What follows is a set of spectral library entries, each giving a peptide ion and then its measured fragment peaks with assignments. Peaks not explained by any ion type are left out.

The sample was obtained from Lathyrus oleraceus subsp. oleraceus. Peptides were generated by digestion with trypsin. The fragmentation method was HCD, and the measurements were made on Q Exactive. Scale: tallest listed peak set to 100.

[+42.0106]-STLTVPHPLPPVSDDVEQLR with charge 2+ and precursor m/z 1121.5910
<peaks>
• 110.071 <29> H immonium
• 158.092 <5> y1-NH3
• 169.134 <8> internal VP-CO
• 175.119 <19> y1
• 183.149 <9> internal PL-CO
• 187.144 <9> internal TL-CO
• 197.128 <13> internal VP
• 207.124 <37> internal PH-CO
• 211.144 <7> internal PL
• 213.087 <43> b2-H2O
• 215.139 <11> internal TL
• 231.097 <16> b2
• 235.119 <100> internal PH
• 280.165 <10> internal TVP-H2O
• 288.203 <4> y2
• 294.181 <10> internal PPV
• 298.176 <40> internal TVP
• 316.187 <20> a3
• 318.093 <6> internal SDD
• 326.170 <19> b3-H2O
• 332.171 <10> internal PHP
• 334.187 <3> internal VPH
• 344.181 <35> b3
• 348.202 <5> internal HPL
• 381.213 <4> internal PPVS
• 416.261 <13> y3
• 427.218 <92> b4-H2O
• 445.229 <23> b4
• 445.256 <6> internal PHPL
• 472.204 <3> internal DVEQ
• 496.240 <11> internal PPVSD
• 514.214 <6> internal PVSDD
• 526.287 <12> b5-H2O
• 545.302 <5> y4
• 611.267 <21> internal PPVSDD
• 627.819 <13> y11^2+
• 644.372 <37> y5
• 759.398 <25> y6
• 778.407 <4> b7
• 874.432 <4> y7
• 961.458 <8> y8
• 1157.581 <7> y10
• 1158.581 <7> y10 iso1
• 1237.612 <5> y11-NH3
• 1254.632 <29> y11
• 1464.771 <21> y13
• 1698.879 <8> y15
</peaks>
Certainty: 0.99